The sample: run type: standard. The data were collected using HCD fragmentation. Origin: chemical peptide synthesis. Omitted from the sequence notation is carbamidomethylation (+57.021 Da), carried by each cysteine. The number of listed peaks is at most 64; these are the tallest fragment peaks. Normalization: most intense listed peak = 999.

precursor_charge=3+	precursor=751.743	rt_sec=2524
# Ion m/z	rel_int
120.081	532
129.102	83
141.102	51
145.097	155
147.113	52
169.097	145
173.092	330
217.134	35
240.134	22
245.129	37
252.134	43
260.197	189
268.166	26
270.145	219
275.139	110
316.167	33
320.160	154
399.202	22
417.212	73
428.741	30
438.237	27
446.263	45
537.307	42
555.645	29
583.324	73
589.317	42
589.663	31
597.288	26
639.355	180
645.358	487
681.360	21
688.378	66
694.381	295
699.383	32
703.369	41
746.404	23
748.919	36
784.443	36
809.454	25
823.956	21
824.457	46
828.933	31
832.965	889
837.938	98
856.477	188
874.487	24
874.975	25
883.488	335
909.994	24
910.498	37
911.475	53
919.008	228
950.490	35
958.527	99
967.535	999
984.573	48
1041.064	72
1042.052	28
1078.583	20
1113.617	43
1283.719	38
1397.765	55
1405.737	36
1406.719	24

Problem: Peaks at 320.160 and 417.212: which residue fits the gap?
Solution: A residue mass of 97.053, that of proline (P), matches the observed gap of 97.052.

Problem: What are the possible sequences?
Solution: TAFPATPAVNGLEKPALEADIK
Certainty: high, 99%

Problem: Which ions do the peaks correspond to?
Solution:
F immonium: 120.081
y1-18: 129.102
int(PA-28): 141.102
a2: 145.097
y1: 147.113
int(PA): 169.097
b2: 173.092
int(FP-28): 217.134
int(FP): 245.129
int(PAT-18): 252.134
y2: 260.197
int(PAV): 268.166
int(PAT): 270.145
int(AFP): 316.167
b3: 320.160
b4-18: 399.202
b4: 417.212
y8^2: 428.741
int(PATPA): 438.237
y4: 446.263
int(PALEAD): 597.288
y19^3: 645.358
y20^3: 694.381
y14^2: 748.919
y15^2: 784.443
y16-18^2: 823.956
y16-17^2: 824.457
y16^2: 832.965
y8: 856.477
y17-18^2: 874.487
y17-17^2: 874.975
y17^2: 883.488
y18-18^2: 909.994
y18-17^2: 910.498
y18^2: 919.008
y19-18^2: 958.527
y19^2: 967.535
y9: 984.573
y20^2: 1041.064
y10: 1113.617
y12: 1283.719